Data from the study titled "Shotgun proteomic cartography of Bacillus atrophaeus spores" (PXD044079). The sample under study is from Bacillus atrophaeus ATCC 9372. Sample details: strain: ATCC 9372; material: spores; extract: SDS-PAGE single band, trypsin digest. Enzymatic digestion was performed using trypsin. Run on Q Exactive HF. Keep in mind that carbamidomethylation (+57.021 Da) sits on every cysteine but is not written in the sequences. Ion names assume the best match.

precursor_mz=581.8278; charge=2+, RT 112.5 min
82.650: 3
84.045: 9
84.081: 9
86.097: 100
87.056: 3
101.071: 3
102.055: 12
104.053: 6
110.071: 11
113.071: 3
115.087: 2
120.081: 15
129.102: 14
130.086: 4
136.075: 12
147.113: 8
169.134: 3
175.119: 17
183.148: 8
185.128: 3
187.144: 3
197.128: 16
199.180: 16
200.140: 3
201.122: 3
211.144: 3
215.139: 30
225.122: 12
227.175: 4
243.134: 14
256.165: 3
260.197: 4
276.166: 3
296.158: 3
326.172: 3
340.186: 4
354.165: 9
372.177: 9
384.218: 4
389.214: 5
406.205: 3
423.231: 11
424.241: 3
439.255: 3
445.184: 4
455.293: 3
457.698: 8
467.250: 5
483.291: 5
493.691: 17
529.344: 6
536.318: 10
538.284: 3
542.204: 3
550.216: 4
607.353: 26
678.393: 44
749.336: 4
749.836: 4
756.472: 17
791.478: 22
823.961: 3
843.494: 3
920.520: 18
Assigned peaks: 175.119 y_1, 276.166 y_2, 423.231 y_3, 536.318 y_4, 607.353 y_5, 678.393 y_6, 791.478 y_7, 920.520 y_8, 243.134 b_2, 372.177 b_3, 406.205 y_3-NH3, 225.122 b_2-H2O, 354.165 b_3-H2O, 467.250 b_4-H2O, 538.284 b_5-H2O, 102.055 a_1, 215.139 a_2, 185.128 int(IA), 256.165 int(IAA), 84.045 Imm-E-H2O, 86.097 Imm-L/I, 120.081 Imm-F
Candidate peptides:
1) ELEIAAIFTR (confidence 0.99)
Modifications: none
Calculated monoisotopic mass: 1161.6394 Da
Mass error: +1.4 ppm
Intensity explained: 61%
Bonds covered: 8 of 9
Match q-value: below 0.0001
Observed mass: 1161.641 Da